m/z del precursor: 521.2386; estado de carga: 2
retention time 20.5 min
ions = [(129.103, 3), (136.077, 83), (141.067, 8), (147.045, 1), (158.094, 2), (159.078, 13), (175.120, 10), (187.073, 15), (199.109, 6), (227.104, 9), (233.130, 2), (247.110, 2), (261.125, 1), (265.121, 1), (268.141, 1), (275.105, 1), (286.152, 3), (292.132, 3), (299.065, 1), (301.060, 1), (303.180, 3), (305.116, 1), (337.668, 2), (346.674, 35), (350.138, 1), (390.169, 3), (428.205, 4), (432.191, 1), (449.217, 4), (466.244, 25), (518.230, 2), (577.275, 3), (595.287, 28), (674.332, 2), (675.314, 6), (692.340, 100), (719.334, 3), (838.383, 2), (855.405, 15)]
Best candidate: GEYPEYQR 0.99
PTMs: none | Formula: C46H64N12O16 | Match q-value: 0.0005 | Protein match: Gamma-crystallin S (CRYGS, P22914) | Taxon: Homo sapiens | Observed mass: 1040.463 Da | Residues the ladder does not order: G1-E2
Peaks accounted for: {"175.120": "y1", "303.180": "y2", "466.244": "y3", "595.287": "y4", "692.340": "y5", "346.674": "y5(2+)", "855.405": "y6", "428.205": "y6(2+)", "187.073": "b2", "350.138": "b3", "158.094": "y1-NH3", "286.152": "y2-NH3", "449.217": "y3-NH3", "577.275": "y4-H2O", "674.332": "y5-H2O", "675.314": "y5-NH3", "337.668": "y5-H2O(2+)", "838.383": "y6-NH3", "159.078": "a2", "199.109": "PE-CO internal", "227.104": "PE internal", "233.130": "YP-CO internal", "261.125": "YP internal", "292.132": "YQ internal", "390.169": "EYP internal", "518.230": "PEYQ internal", "136.077": "imm. Y"}

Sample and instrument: Species of origin: Homo sapiens. Sample details: material: lens fiber cells; extract: urea-insoluble fraction. The protein sample was treated with trypsin for digestion. Fragmentation by HCD; spectra measured on Q Exactive.